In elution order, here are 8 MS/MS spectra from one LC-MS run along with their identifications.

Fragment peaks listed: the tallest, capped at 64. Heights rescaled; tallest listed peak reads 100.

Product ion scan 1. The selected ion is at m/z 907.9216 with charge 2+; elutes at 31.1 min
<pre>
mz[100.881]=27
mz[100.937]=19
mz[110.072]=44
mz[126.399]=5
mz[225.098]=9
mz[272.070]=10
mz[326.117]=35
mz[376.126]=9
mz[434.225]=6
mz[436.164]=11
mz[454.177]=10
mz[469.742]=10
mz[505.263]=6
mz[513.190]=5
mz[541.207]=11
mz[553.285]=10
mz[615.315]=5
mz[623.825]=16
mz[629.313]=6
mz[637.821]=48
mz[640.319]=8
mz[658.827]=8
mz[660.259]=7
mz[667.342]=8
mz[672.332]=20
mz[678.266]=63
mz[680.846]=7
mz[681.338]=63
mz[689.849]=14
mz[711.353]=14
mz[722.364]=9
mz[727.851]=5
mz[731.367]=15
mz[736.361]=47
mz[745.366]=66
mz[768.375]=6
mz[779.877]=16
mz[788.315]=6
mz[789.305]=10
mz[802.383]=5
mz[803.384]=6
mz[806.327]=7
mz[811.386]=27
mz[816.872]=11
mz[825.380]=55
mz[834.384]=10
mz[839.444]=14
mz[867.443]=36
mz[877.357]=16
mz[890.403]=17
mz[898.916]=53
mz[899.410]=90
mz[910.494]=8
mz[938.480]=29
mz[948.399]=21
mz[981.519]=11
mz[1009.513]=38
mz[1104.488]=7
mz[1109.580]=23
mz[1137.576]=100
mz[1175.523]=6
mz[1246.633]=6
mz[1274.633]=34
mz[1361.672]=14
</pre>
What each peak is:
1137.576	b_13
899.410	prec-NH3 2+
745.366	b_16 2+
681.338	b_15 2+
678.266	y_5
825.380	b_17 2+
898.916	prec-H2O 2+
637.821	b_14 2+
736.361	b_16-H2O 2+
110.072	immonium H
1009.513	b_12
867.443	b_10
326.117	y_2
1274.633	b_14
938.480	b_11
1109.580	a_13
948.399	y_8
672.332	b_15-H2O 2+
877.357	y_7
839.444	a_10
711.353	b_8
1361.672	b_15
436.164	y_3-H2O
981.519	a_12
816.872	b_17-NH3 2+
541.207	y_4
469.742	b_11 2+
553.285	b_6
789.305	y_6-NH3
454.177	y_3
376.126	int SQC(cam)
225.098	int HS
640.319	b_7
660.259	y_5-H2O
1104.488	y_10
806.327	y_6
788.315	y_6-H2O
1246.633	a_14
434.225	b_10 2+
768.375	b_9
629.313	b_14-NH3 2+
505.263	b_12 2+
1175.523	y_11
513.190	int HSQC(cam)
Interpretation: RGPNGASAGVAAQHSQC(cam)F
Posterior probability: 99%
Not ruled out: none
PTMs: carbamidomethylation on C17
Share of listed intensity explained: 82%

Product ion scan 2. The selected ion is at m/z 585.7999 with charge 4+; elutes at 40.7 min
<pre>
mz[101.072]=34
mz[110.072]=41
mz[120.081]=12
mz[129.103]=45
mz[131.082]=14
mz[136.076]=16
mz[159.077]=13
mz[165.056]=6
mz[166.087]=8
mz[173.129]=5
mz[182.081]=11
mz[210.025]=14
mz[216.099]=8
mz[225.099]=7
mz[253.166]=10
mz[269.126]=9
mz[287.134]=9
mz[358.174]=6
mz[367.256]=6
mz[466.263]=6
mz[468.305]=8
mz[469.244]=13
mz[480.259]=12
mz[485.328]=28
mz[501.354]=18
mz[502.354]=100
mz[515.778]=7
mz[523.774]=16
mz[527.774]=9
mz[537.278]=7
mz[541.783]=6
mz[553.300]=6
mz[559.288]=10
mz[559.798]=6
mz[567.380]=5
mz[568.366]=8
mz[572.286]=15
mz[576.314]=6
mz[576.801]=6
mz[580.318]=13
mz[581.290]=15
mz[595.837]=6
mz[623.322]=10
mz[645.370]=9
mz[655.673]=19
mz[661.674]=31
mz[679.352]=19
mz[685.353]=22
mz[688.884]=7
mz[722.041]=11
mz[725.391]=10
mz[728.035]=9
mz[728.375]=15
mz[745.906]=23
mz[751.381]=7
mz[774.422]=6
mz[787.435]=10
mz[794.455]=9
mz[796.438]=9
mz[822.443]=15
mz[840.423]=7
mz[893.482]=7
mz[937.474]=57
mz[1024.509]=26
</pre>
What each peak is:
937.474	y_9
110.072	immonium H
101.072	immonium Q
661.674	y_19 3+
1024.509	y_10
685.353	y_20 3+
679.352	y_13 2+
581.290	y_11 2+
728.375	y_21 3+ isotope
572.286	y_11-H2O 2+
131.082	a_2
469.244	y_9 2+
159.077	b_2
725.391	y_7
728.035	y_21 3+
287.134	b_3
269.126	b_3-H2O
840.423	y_8
358.174	b_4
Interpretation: ASQAPSRSPTPVHSPDADRPGPL
Posterior probability: 90%
Not ruled out: none
PTMs: none
Share of listed intensity explained: 39%

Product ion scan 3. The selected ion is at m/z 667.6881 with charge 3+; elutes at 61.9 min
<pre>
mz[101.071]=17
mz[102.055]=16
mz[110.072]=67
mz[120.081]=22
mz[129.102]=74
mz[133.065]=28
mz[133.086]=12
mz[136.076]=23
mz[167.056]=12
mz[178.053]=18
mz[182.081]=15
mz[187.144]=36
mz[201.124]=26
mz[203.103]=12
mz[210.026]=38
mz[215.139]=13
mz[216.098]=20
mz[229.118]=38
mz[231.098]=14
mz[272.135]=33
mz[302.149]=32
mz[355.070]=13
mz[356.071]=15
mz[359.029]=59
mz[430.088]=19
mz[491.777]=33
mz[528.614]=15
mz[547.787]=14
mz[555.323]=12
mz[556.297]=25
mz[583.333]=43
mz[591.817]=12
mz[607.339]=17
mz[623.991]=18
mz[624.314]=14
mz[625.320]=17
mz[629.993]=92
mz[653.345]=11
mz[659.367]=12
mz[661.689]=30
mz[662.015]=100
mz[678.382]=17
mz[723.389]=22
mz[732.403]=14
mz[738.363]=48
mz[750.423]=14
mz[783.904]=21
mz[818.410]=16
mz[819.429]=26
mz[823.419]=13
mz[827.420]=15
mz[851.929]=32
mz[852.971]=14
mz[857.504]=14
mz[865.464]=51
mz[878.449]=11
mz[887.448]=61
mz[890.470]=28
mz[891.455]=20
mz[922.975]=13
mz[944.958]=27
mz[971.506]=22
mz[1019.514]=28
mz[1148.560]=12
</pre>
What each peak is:
662.015	prec-NH3 3+
865.464	y_16 2+
491.777	b_8 2+
272.135	b_2
661.689	prec-H2O 3+
1019.514	y_10
890.470	y_9
819.429	y_8
556.297	b_9 2+
723.389	b_6-NH3
783.904	b_14-NH3 2+
891.455	b_16-NH3 2+
101.071	immonium Q
102.055	immonium E
827.420	b_15-NH3 2+
547.787	b_9-NH3 2+
732.403	y_7
922.975	y_17 2+
1148.560	y_11
591.817	b_10 2+
Interpretation: RDLRAQLEEASSARSQAL
Posterior probability: 90%
Not ruled out: none
PTMs: none
Share of listed intensity explained: 32%

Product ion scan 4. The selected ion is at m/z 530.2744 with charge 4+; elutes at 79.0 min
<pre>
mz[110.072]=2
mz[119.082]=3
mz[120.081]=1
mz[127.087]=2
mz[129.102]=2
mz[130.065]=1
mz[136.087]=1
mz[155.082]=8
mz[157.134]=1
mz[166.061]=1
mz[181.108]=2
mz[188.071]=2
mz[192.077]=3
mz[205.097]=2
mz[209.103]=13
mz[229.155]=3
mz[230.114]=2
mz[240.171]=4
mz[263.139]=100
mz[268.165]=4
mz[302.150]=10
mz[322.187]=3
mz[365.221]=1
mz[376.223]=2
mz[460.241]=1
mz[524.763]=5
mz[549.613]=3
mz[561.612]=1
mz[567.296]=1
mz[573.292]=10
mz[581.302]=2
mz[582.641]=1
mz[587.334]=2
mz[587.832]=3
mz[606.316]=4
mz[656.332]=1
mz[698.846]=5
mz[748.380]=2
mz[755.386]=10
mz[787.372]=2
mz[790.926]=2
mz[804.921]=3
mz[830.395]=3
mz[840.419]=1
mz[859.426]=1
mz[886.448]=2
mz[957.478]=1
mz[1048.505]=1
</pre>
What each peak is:
209.103	b_2
573.292	b_16 3+
302.150	y_2
524.763	b_10 2+
606.316	b_17 3+
322.187	b_3
110.072	immonium H
181.108	a_2
205.097	y_1
787.372	y_6
581.302	b_11 2+
886.448	y_7
957.478	y_8
460.241	b_9 2+
859.426	b_16 2+
Interpretation: AHLSARPADEIAVDRDVPW
Posterior probability: 99%
Not ruled out: none
PTMs: none
Share of listed intensity explained: 25%

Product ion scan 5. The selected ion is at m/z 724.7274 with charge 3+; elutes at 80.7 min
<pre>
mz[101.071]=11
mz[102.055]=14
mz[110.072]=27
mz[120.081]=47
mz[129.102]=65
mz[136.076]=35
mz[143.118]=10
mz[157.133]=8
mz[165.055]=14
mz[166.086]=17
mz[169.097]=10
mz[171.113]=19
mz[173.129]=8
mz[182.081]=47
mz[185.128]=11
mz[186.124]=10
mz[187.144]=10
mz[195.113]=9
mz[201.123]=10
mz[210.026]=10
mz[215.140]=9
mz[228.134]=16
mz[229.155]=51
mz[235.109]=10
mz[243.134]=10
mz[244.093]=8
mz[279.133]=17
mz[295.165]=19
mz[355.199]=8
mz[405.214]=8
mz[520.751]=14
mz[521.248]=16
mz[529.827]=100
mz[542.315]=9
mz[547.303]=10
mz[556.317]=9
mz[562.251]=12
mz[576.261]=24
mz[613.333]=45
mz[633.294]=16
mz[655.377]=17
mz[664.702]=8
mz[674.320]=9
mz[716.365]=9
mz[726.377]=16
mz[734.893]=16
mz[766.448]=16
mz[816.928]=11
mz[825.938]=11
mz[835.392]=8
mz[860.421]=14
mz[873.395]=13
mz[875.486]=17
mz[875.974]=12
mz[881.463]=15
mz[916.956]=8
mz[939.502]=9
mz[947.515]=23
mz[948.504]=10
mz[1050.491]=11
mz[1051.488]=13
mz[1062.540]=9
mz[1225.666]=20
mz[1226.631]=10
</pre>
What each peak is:
182.081	y_1
613.333	b_11 2+
136.076	immonium Y
947.515	y_8
1225.666	b_11
295.165	y_2
875.486	b_16 2+
655.377	b_6
726.377	b_13 2+
102.055	a_1
825.938	b_15 2+
101.071	immonium Q
816.928	b_15-H2O 2+
547.303	b_10-NH3 2+
1062.540	y_9
939.502	b_17 2+
405.214	y_3-H2O
355.199	int PEK
Interpretation: ERAGKLIENVDPEKAVQLY
Posterior probability: 90%
Not ruled out: none
PTMs: none
Share of listed intensity explained: 30%

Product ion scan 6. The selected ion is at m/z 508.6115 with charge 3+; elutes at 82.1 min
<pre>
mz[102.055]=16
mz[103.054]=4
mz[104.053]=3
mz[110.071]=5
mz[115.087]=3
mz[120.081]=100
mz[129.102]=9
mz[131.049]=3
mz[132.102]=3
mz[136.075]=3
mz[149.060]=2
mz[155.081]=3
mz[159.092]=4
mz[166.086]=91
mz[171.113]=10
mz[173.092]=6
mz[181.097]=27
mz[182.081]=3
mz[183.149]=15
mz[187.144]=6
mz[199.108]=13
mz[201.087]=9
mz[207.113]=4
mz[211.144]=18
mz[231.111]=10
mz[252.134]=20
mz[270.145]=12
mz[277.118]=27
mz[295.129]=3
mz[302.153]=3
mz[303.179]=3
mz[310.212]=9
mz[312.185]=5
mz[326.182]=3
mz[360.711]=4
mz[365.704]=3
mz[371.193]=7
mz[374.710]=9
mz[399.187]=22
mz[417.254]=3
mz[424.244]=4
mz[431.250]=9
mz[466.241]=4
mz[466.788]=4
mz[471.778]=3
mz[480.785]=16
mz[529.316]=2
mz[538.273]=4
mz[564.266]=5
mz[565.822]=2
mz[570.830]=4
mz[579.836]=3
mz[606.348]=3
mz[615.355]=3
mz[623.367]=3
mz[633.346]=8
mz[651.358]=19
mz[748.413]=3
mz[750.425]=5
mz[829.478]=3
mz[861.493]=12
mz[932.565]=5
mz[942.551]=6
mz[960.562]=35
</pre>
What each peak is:
120.081	immonium F
166.086	y_1
960.562	b_10
277.118	y_2-H2O
181.097	int PT-H2O
399.187	int PTAE
252.134	int PTA-H2O
651.358	b_7
211.144	int IP
102.055	immonium E
480.785	b_10 2+
183.149	int IP-CO
199.108	int PT
861.493	b_9
270.145	int PTA
171.113	int PT-CO
431.250	b_9 2+
201.087	int AE
374.710	b_8 2+
310.212	int PIV
633.346	b_7-H2O
942.551	b_10-H2O
173.092	int TA
932.565	a_10
564.266	y_5
110.071	immonium H
570.830	b_12-H2O 2+
538.273	b_6
326.182	b_7 2+
579.836	b_12 2+
623.367	a_7
615.355	b_13 2+
606.348	b_13-H2O 2+
155.081	int TA-H2O
295.129	y_2
365.704	b_8-H2O 2+
748.413	b_8
471.778	b_10-H2O 2+
529.316	b_11 2+
Interpretation: GKHGGTIPIVPTAEF
Posterior probability: 99%
Not ruled out: none
PTMs: none
Share of listed intensity explained: 85%

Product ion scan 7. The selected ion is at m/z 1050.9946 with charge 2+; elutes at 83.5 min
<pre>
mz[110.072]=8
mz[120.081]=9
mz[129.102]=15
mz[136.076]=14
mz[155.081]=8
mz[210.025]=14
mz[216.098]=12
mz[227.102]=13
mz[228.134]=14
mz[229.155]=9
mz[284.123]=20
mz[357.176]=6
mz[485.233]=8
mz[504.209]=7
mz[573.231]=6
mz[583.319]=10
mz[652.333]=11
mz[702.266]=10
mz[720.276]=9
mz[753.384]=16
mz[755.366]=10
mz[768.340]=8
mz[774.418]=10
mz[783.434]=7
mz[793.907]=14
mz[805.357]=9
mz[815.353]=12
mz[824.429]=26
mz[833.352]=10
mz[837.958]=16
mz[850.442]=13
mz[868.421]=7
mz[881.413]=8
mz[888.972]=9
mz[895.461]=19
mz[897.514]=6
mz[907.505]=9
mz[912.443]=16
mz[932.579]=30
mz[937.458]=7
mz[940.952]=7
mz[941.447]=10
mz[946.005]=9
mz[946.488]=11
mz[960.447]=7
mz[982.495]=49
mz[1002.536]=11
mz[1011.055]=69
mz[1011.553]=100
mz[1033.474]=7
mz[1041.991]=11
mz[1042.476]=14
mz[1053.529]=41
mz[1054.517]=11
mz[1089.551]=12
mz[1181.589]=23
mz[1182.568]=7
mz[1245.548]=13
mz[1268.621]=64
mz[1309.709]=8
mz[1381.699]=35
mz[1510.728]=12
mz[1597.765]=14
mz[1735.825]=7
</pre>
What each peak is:
1268.621	y_12
982.495	y_9
1053.529	y_10
1381.699	y_13
824.429	y_7
1181.589	y_11
284.123	int GPE
895.461	y_8
912.443	y_17 2+
753.384	y_6
1042.476	prec-NH3 2+
1597.765	y_15
136.076	immonium Y
227.102	int PE
1510.728	y_14
216.098	int SQ
815.353	b_8-H2O
1041.991	prec-H2O 2+
652.333	y_5
833.352	b_8
702.266	b_7-H2O
941.447	y_18 2+ isotope
720.276	b_7
155.081	int GP
504.209	b_5
940.952	y_18 2+
960.447	b_19 2+
573.231	b_6-H2O
Interpretation: GYGPESELSQASAATRNSLY
Posterior probability: 99%
Not ruled out: none
PTMs: none
Share of listed intensity explained: 49%

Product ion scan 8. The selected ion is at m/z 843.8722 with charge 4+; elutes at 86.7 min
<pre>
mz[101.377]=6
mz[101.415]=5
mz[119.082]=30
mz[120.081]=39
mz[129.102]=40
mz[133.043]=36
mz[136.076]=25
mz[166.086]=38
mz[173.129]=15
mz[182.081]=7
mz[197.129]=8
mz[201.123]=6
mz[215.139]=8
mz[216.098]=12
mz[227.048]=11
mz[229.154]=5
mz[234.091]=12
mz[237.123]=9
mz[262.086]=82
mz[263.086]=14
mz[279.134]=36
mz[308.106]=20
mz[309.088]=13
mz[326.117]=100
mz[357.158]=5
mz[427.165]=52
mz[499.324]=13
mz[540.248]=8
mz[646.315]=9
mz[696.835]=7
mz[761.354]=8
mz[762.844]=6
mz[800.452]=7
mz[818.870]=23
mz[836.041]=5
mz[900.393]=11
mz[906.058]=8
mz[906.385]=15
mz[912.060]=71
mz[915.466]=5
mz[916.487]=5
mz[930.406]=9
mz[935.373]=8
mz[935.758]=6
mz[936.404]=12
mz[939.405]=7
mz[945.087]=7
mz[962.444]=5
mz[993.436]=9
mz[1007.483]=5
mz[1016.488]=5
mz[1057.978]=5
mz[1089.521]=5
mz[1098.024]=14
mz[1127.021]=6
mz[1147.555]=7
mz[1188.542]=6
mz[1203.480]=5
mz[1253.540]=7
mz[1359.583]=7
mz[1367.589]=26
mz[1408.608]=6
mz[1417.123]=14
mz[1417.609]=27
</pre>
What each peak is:
326.117	y_2
262.086	int TC(cam)
912.060	b_23 3+
427.165	y_3
120.081	immonium F
166.086	y_1
133.043	immonium C(cam)
1367.589	b_23 2+
136.076	immonium Y
818.870	b_14 2+
308.106	y_2-H2O
173.129	a_2
1417.123	b_24 2+
499.324	b_5
234.091	int TC(cam)-CO
900.393	b_15 2+
993.436	b_17 2+
646.315	b_11 2+
540.248	y_4
197.129	int IT-H2O
761.354	b_13 2+
215.139	int IT
945.087	b_24 3+
696.835	b_12 2+
201.123	b_2
1408.608	b_24-NH3 2+
1188.542	b_20 2+
Interpretation: SLKGIKTC(cam)NC(cam)ETEDYGEKFDENDVITC(cam)F
Posterior probability: 99%
Not ruled out: none
PTMs: carbamidomethylation on C8, carbamidomethylation on C10 and carbamidomethylation on C27
Share of listed intensity explained: 63%

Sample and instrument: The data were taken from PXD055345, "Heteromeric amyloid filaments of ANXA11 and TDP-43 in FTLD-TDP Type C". Material from Homo sapiens was analysed. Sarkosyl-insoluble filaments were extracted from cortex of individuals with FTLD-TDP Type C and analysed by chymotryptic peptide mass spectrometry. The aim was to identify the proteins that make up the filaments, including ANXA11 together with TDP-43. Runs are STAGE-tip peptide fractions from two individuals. Sarkosyl-insoluble filaments, HFIP disassembly, urea, reduction/alkylation, chymotrypsin digestion, STAGE-tip fractionation (5-60% MeCN), nanoLC C18, Q Exactive Plus, DDA top15. Experimental condition: material: prefrontal cortex, sarkosyl-insoluble filament extract; clinical group: FTLD-TDP type C; extract: sarkosyl-insoluble, chymotrypsin digest; fraction: 3. The protease here was chymotrypsin. MS instrument: Q Exactive Plus | fragmentation: HCD.